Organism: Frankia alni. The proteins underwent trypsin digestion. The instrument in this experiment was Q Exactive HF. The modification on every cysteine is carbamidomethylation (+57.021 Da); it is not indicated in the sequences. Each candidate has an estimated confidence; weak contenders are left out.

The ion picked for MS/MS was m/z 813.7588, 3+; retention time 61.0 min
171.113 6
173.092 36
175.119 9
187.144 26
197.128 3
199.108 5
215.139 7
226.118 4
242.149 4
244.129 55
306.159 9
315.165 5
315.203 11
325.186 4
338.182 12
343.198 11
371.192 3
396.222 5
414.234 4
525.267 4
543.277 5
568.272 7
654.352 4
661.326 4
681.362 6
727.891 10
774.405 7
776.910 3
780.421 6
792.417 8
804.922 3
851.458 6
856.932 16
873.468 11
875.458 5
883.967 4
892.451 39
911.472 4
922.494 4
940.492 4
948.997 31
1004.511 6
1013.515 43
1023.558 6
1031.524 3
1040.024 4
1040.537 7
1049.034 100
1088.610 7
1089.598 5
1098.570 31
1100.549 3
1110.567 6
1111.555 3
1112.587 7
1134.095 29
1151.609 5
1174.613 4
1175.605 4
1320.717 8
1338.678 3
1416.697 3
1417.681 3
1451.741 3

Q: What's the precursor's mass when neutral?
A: Computed: 2438.255 Da. Method: (m/z − 1.00728) × 3.

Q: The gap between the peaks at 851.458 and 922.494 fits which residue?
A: Gap 71.036: alanine (A), residue mass 71.037.

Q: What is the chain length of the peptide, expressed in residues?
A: A total of 23 residues.

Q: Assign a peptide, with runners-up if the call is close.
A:
- TAAVAEIAEEFRGATAAVLTEYR: secure

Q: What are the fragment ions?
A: 171.11 = int(AV); 173.09 = b2; 175.12 = y1; 226.12 = b3-H2O; 242.15 = int(AAV); 244.13 = b3; 315.17 = int(ATAA); 315.20 = a4; 325.19 = b4-H2O; 338.18 = y2; 343.20 = b4; 371.19 = int(AVAE); 396.22 = b5-H2O; 414.23 = b5; 525.27 = b6-H2O; 543.28 = b6; 568.27 = y4; 654.35 = y12^2; 681.36 = y5; 727.89 = y13^2; 780.42 = y6; 792.42 = y14^2; 851.46 = y7; 856.93 = y15^2; 892.45 = y16^2; 922.49 = y8; 949.00 = y17^2; 1004.51 = y18-H2O^2; 1013.52 = y18^2; 1023.56 = y9; 1040.02 = y19-H2O^2; 1049.03 = y19^2; 1098.57 = y20^2; 1134.10 = y21^2; 1151.61 = y11; 1416.70 = b14
Looks chimeric with: TIGGETLTLTLEVAQHIGDNTVR, 3+, precursor 813.43. Ions: 215.14 = b2; 661.33 = y6; 774.41 = y7; 911.47 = y8; 1110.57 = y10; 1338.68 = y12